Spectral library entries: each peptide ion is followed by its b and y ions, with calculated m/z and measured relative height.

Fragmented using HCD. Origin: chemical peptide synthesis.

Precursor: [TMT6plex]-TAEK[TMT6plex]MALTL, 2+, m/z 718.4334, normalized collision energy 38
(132.102, 1) <y1> / (233.150, 8) <y2> / (331.218, 15) <b1> / (402.255, 8) <b2> / (444.781, 17) <b4^2+> / (510.302, 40) <b5^2+> / (531.298, 14) <b3> / (545.820, 100) <b6^2+> /
(602.362, 66) <b7^2+> / (652.886, 29) <b8^2+> / (888.555, 2) <b4> / (905.569, 5) <y6> / (1019.596, 4) <b5> / (1034.612, 3) <y7> / (1090.633, 3) <b6> / (1105.649, 6) <y8> /
(1203.717, 1) <b7>

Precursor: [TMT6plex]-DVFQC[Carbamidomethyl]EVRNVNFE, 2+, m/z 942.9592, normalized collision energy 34
(148.060, 3) <y1> / (295.129, 11) <y2> / (345.197, 100) <b1> / (444.266, 46) <b2> / (591.334, 31) <b3> / (632.321, 23) <b8^2+> / (689.343, 17) <b9^2+> / (719.393, 31) <b4> /
(738.877, 14) <b10^2+> / (778.384, 9) <y6> / (795.898, 46) <b11^2+> / (869.433, 14) <b12^2+> / (877.453, 34) <y7> / (879.423, 11) <b5> / (1006.495, 6) <y8> / (1008.466, 34) <b6> /
(1107.534, 11) <b7> / (1166.526, 14) <y9> / (1294.584, 11) <y10> / (1441.653, 20) <y11> / (1540.721, 20) <y12>

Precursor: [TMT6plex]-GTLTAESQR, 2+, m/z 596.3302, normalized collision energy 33
(175.119, 76) <y1> / (287.192, 9) <b1> / (303.178, 36) <y2> / (388.239, 21) <b2> / (390.210, 81) <y3> / (501.323, 20) <b3> / (590.289, 12) <y5> / (602.371, 33) <b4> /
(673.408, 42) <b5> / (691.337, 13) <y6> / (802.451, 100) <b6> / (804.421, 11) <y7> / (889.483, 32) <b7> / (905.469, 14) <y8> / (1017.541, 26) <b8>